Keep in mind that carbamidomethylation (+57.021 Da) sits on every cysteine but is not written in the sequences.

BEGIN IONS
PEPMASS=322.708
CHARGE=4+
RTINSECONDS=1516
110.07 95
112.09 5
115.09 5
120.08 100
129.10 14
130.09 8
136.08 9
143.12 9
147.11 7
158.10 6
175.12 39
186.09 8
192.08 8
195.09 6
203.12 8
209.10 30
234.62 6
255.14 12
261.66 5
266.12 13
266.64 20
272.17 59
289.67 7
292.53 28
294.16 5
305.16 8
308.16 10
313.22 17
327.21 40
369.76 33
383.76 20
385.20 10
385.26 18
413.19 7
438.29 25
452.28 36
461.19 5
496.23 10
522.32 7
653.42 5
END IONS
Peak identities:
175.12 y1+
272.17 y2+
385.26 y3+
522.32 y4+
261.66 y4++
653.42 b5+
327.21 b5++
383.76 b6++
452.28 b7++
255.14 y2-NH3+
110.07 imm H
112.09 imm R-NH3
Assignment: RRLVQIHIPR
How sure: high
Modified residues: none; Formula: C57H102N22O12; Monoisotopic mass: 1286.8048 Da; Matched intensity: 45%; Bonds covered: 5 of 9; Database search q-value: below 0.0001; From protein: Alpha-1-antitrypsin 1-2 (Serpina1b, P22599); Protein positions: 299-308; Neutral mass: 1286.803 Da; Residues whose order the peaks leave open: R1-Q5

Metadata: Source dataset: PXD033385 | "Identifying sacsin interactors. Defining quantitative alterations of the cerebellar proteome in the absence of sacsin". Organisms in this study: Homo sapiens and Mus musculus. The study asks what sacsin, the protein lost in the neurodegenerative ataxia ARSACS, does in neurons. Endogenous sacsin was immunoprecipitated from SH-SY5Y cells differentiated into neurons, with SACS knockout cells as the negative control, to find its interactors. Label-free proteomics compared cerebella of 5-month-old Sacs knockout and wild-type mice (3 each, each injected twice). The sample: strain: C57BL/6; material: cerebellum; genotype: wild type; extract: whole tissue lysate (8 M urea); method: Orbitrap Exploris 480. Proteolytic enzyme: trypsin. Which fragmentation method? HCD.